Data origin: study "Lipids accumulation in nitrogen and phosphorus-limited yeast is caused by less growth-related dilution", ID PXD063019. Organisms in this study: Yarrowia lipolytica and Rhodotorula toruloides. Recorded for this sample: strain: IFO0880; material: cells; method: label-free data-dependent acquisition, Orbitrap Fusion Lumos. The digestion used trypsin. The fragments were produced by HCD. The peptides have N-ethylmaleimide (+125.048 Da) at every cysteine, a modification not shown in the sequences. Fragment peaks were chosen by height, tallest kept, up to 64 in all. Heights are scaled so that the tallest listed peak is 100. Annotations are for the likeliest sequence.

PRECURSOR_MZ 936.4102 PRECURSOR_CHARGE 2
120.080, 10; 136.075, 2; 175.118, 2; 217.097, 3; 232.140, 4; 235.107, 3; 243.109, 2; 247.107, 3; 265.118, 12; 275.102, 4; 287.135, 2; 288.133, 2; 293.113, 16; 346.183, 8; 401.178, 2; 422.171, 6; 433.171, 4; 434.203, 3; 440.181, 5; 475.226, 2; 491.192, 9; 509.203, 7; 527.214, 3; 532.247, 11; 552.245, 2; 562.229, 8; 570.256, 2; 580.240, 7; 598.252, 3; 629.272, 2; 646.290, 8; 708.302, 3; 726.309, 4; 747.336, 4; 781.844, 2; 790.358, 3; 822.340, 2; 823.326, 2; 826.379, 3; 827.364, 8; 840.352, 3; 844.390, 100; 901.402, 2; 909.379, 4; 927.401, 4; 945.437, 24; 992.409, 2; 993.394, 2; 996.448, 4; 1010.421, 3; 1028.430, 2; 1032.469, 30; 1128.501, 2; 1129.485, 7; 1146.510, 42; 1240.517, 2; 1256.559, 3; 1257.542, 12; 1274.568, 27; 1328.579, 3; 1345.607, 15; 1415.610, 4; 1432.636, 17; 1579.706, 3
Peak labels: y(1) 175.118 | y(2) 232.140 | y(3) 346.183 | y(4) 475.226 | y(5) 532.247 | y(6) 646.290 | y(7) 747.336 | y(8) 844.390 | y(9) 945.437 | y(10) 1032.469 | y(11) 1146.510 | y(12) 1274.568 | y(13) 1345.607 | y(14) 1432.636 | y(15) 1579.706 | y(15)^2 790.358 | b(2) 293.113 | b(3) 440.181 | b(4) 527.214 | b(5) 598.252 | b(6) 726.309 | b(7) 840.352 | b(9) 1028.430 | y(8)-18 826.379 | y(8)-17 827.364 | y(11)-18 1128.501 | y(11)-17 1129.485 | y(12)-18 1256.559 | y(12)-17 1257.542 | y(13)-17 1328.579 | y(14)-17 1415.610 | y(15)-17^2 781.844 | b(2)-18 275.102 | b(3)-18 422.171 | b(4)-18 509.203 | b(5)-18 580.240 | b(6)-18 708.302 | b(7)-18 822.340 | b(7)-17 823.326 | b(8)-18 909.379 | b(9)-18 1010.421 | a(2) 265.118 | a(5) 570.256 | int. FS-18 217.097 | int. FS 235.107 | int. QN 243.109 | int. SAQ 287.135 | int. SAQN 401.178 | int. FSAQ 434.203 | immonium F 120.080 | immonium Y 136.075
Plausible peptides:
1. EYFSAQNSTPTNGENGR (confidence 99%)
PTMs: none
Molecular formula: C77H114N24O31
Explained intensity: 91%
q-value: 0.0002
Protein match: thioredoxin-dependent peroxiredoxin (FGENESH: predicted gene_2.715, A0A0K3CAW1)
Protein positions: 192-208
Protein's organism: Rhodotorula toruloides